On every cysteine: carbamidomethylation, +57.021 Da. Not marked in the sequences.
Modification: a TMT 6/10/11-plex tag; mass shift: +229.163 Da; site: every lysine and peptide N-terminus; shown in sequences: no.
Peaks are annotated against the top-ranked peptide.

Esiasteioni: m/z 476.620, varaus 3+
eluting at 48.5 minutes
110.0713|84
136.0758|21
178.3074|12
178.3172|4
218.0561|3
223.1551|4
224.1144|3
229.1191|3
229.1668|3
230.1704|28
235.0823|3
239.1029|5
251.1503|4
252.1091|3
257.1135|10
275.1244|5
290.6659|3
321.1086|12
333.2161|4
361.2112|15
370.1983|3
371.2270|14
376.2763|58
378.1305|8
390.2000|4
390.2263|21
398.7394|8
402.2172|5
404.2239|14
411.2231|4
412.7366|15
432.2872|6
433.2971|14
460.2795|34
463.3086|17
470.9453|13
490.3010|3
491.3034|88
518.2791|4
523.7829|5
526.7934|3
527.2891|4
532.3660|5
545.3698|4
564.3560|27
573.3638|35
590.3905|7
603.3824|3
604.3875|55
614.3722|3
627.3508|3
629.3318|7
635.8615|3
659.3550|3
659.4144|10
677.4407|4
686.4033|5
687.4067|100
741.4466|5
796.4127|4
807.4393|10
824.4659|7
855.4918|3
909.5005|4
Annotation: 376.2763 is y_1 +K; 491.3034 is y_2 +D; 604.3875 is y_3 +L; 741.4466 is y_4 +H; 371.2270 is y_4(2+); 855.4918 is y_5 +N; 361.2112 is b_1 +M; 460.2795 is b_2 +V; 573.3638 is b_3 +I; 687.4067 is b_4 +N; 824.4659 is b_5 +H; 412.7366 is b_5(2+); 526.7934 is b_7(2+) +LD; 807.4393 is b_5-NH3; 404.2239 is b_5-NH3(2+); 518.2791 is b_7-NH3(2+); 333.2161 is a_1; 432.2872 is a_2; 545.3698 is a_3; 659.4144 is a_4; 470.9453 is p-NH3(3+); 223.1551 is internal-HL-CO; 224.1144 is internal-NH-CO; 229.1191 is internal-LD; 251.1503 is internal-HL; 252.1091 is internal-NH; 110.0713 is H immonium; 230.1704 is whole tag
ID: MVINHLDK
How sure: very strong, 99%
Modified residues: only the fixed ones; Formula: C58[13C]8H112N14[15N]2O16S; Calculated mass: 1426.8372 Da; Matched intensity: 71%; Bond coverage: 7 of 7; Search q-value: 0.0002; From protein: T-complex protein 1 subunit theta (CCT8, Q94K05); Species: Arabidopsis thaliana; Order not fixed by the main ion series: none
Probably co-isolated: LSGGDHIHAGTVVGK (4+, m/z 477.28): 433.2971 is y_2; 532.3660 is y_3; 659.3550 is b_5; 796.4127 is b_6; 909.5005 is b_7

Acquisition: The sample was sourced from Arabidopsis thaliana. Recorded for this sample: strain: Col-4; material: seedlings; genotype: wild type; medium: half-strength Murashige and Skoog, 1% sucrose, agar; fraction: 5. Proteins were subjected to digestion with trypsin. The instrument in this experiment was Orbitrap Fusion Lumos; ions were fragmented by HCD.